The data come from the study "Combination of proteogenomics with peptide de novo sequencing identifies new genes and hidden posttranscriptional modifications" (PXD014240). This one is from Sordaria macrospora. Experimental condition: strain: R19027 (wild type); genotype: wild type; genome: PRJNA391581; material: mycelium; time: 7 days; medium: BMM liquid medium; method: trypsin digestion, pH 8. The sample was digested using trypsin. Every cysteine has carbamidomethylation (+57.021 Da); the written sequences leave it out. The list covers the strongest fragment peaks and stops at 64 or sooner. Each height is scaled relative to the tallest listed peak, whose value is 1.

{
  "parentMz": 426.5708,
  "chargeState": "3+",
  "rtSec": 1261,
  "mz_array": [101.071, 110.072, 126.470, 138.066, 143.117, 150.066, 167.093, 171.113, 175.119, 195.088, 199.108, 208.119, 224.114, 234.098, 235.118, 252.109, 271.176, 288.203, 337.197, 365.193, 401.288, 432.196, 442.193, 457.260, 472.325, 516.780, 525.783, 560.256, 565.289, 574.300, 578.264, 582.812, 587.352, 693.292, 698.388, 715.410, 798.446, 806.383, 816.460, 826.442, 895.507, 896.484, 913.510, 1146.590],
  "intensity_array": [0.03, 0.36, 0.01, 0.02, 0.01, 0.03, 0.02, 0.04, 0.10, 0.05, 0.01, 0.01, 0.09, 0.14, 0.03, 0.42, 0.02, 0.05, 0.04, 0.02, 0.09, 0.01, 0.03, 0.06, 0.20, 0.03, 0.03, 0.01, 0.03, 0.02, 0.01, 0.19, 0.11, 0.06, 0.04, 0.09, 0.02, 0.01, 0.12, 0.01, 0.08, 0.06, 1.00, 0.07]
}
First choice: IGGHPTQDALLR
Estimated confidence: 99%
Modified residues: none; Molecular formula: C55H92N18O17; Mass error: +1.4 ppm; Cleavages seen: 11 of 11; From protein: MYND-type domain-containing protein (SMACR_05877, A0A8S8ZI91); Position in protein: 232-243; Taxon: Sordaria macrospora
Peak assignments: 175.119 -> y1 | 288.203 -> y2 | 401.288 -> y3 | 472.325 -> y4 | 587.352 -> y5 | 715.410 -> y6 | 816.460 -> y7 | 913.510 -> y8 | 457.260 -> y8²⁺ | 525.783 -> y9²⁺ | 582.812 -> y11²⁺ | 171.113 -> b2 | 365.193 -> b4 | 806.383 -> b8 | 271.176 -> y2-NH3 | 698.388 -> y6-NH3 | 798.446 -> y7-H2O | 895.507 -> y8-H2O | 896.484 -> y8-NH3 | 516.780 -> y9-H2O²⁺ | 574.300 -> y11-NH3²⁺ | 143.117 -> a2 | 337.197 -> a4 | 167.093 -> internal-GH-CO | 195.088 -> internal-GH | 199.108 -> internal-PT | 235.118 -> internal-HP | 252.109 -> internal-GGH | 442.193 -> internal-PTQD | 101.071 -> imm. Q | 110.072 -> imm. H